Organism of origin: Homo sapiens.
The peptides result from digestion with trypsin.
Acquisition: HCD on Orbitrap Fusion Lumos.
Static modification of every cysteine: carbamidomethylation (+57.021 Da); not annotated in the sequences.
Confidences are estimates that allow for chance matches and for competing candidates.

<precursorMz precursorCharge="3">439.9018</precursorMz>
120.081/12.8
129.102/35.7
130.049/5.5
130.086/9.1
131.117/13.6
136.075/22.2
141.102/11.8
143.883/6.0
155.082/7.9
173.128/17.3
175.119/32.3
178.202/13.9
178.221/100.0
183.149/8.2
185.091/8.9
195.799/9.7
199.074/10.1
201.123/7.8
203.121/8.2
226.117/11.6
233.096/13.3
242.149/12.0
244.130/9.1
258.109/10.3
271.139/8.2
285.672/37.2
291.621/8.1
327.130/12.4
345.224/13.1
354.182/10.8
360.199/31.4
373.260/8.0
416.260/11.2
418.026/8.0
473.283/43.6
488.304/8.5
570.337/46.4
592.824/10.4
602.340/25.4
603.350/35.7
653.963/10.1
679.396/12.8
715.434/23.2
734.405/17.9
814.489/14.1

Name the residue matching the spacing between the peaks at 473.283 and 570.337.
The residue mass of proline (P) is 97.053, which matches the gap of 97.054.

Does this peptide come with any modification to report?
Yes. To report: a diglycine remnant of ubiquitin on K2.

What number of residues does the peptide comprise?
11 residues in total.

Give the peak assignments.
120.081: imm(F), 175.119: y1, 226.117: int. PGA, 242.149: int. AGL, 285.672: y6++, 345.224: y3, 416.260: y4, 473.283: y5, 570.337: y6

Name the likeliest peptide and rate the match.
QK(+114.04)FTEPGAGLR [confident]

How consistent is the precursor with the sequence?
Referenced to the computed m/z of 439.9018, the error is -0.1 ppm.